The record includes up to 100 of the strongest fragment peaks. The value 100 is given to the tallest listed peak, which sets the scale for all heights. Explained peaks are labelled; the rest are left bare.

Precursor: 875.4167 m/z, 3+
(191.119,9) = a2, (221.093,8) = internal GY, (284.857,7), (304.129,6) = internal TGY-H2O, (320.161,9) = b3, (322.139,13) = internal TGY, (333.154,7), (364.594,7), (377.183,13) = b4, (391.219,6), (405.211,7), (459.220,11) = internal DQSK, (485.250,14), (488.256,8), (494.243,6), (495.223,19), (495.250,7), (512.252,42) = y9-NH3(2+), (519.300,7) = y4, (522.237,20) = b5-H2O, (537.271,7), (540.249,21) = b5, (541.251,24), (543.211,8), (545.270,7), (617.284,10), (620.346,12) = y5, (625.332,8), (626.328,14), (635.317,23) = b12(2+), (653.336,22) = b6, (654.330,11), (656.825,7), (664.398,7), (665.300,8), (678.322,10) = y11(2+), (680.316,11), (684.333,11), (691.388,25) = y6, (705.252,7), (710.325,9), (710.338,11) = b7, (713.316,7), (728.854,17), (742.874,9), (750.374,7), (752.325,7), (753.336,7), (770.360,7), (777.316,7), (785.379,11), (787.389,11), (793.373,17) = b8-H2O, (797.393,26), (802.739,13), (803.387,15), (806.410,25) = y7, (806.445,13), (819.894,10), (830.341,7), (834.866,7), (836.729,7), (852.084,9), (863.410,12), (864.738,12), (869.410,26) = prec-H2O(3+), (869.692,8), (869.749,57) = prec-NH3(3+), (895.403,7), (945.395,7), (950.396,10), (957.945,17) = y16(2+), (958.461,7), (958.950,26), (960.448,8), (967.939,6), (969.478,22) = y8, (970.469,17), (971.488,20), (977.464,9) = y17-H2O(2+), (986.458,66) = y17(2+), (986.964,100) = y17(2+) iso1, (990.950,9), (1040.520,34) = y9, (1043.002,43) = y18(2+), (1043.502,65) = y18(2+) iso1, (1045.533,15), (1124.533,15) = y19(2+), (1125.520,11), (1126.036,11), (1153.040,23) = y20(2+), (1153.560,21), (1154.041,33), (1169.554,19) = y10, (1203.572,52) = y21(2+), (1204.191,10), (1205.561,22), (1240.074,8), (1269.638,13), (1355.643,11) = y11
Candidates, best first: {"AFTGYLGTDQSKWEAYDATC[+57.0215]LVK": "99%"}
Modifications: carbamidomethylation on C20
Molecular formula: C118H174N28O38S
Calculated monoisotopic mass: 2623.2265 Da
Mass error: +0.7 ppm
Bond coverage: 14 of 22
Residues the ladder does not order: A1-F2, T8-K12, C20-K23

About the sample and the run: The sample was sourced from Ovis aries. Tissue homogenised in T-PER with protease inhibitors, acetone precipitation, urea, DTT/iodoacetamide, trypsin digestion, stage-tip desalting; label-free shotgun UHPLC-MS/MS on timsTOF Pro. The digesting enzyme was trypsin. Run on timsTOF Pro.